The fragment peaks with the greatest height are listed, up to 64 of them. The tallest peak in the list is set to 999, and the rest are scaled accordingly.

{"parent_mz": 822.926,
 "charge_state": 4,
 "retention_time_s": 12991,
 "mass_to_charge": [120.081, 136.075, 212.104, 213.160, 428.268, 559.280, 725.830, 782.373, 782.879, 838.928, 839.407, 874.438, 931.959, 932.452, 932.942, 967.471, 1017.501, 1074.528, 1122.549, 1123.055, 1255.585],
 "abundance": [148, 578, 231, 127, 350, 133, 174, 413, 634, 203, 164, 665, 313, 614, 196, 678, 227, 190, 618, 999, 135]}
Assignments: 120.081: Imm-F, 136.075: Imm-Y, 212.104: int(PN), 213.160: b2, 428.268: y3, 725.830: y12 2+, 782.373: y13 2+, 782.879: y13 2+ isotope, 838.928: y14 2+, 874.438: y15 2+, 931.959: y16 2+, 932.452: y16 2+ isotope, 967.471: y17 2+, 1122.549: y20 2+, 1123.055: y20 2+ isotope
Proposed sequence: VLEINLVTYPNVADAILANGMFSHYDRPR
Probability correct: 90%
Close rivals: none in contention
PTMs: none | Formula: C148H230N40O43S | Monoisotopic mass: 3287.6761 Da | Cleavages seen: 9 of 28 | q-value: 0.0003 | Stretches of unproven order: V1-L2, E3-Y9, P10-V12, A18-D26, R27-R29

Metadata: The peptides come from proteins digested with trypsin. Instrument of acquisition: Q Exactive.